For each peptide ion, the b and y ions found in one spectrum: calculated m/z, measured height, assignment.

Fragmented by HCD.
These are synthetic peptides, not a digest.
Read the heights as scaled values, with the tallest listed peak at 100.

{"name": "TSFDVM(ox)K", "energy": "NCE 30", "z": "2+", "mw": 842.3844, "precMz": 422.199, "peak_mz": [147.113, 189.087, 294.148, 328.160, 371.676, 393.217, 508.244, 655.312, 742.344], "i": [21, 65, 46, 13, 4, 37, 67, 100, 54], "ann": ["y1", "b2", "y2", "y5(2+)", "y6(2+)", "y3", "y4", "y5", "y6"]}

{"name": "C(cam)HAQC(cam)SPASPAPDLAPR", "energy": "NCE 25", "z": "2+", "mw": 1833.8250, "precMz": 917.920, "peak_mz": [272.172, 298.097, 343.209, 369.134, 456.293, 497.193, 657.223, 668.373, 744.255, 836.462, 923.495, 999.377, 1091.584, 1178.616, 1338.647], "i": [36, 100, 22, 37, 35, 39, 19, 29, 21, 49, 15, 24, 47, 20, 15], "ann": ["y2", "b2", "y3", "b3", "y4", "b4", "b5", "y6", "b6", "y8", "y9", "b9", "y11", "y12", "y13"]}

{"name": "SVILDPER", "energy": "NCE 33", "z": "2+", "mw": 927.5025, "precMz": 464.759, "peak_mz": [175.119, 187.108, 300.192, 401.214, 516.241, 629.325, 742.409], "i": [19, 36, 10, 100, 30, 39, 52], "ann": ["y1", "b2", "b3", "y3", "y4", "y5", "y6"]}